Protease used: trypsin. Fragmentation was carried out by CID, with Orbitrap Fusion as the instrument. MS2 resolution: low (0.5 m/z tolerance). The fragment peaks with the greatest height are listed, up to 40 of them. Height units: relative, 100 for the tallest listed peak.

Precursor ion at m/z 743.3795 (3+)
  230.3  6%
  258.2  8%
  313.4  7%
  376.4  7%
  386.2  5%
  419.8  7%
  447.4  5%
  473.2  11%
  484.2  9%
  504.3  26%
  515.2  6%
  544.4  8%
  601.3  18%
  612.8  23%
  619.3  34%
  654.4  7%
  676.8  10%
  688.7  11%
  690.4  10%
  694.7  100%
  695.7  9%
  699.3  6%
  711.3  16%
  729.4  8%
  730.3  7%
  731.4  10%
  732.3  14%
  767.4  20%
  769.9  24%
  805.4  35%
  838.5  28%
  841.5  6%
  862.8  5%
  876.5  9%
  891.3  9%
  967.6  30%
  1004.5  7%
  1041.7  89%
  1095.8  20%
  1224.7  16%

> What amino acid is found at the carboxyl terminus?
Q (glutamine).

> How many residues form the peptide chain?
Length: 15 residues.

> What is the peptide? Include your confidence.
(+229.16)-YFNIAEQEQEGADK(+229.16)Q (very strong, 99%)

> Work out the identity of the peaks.
ion	m/z
b5^2+	419.8
y2	504.3
y3-18	601.3
b8^2+	612.8
y3	619.3
b3	654.4
b9^2+	676.8
y4	690.4
y5-18	729.4
y11^2+	731.4
b10-18^2+	732.3
b4	767.4
b11^2+	769.9
b12^2+	805.4
b5	838.5
b13^2+	862.8
y6	876.5
b6	967.6
y7	1004.5
b14^2+	1041.7
b8	1224.7

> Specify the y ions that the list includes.
y2, y3, y4, y6, y7 and y11.

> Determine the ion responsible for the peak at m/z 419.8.
The ion b5^2+ gives the peak at m/z 419.8; it corresponds to the first 5 residues (YFNIA), charge 2+.

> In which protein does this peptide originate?
Large ribosomal subunit protein eL22 (PAPYR_1076, A0ABQ8UVK2), residues 107 to 121.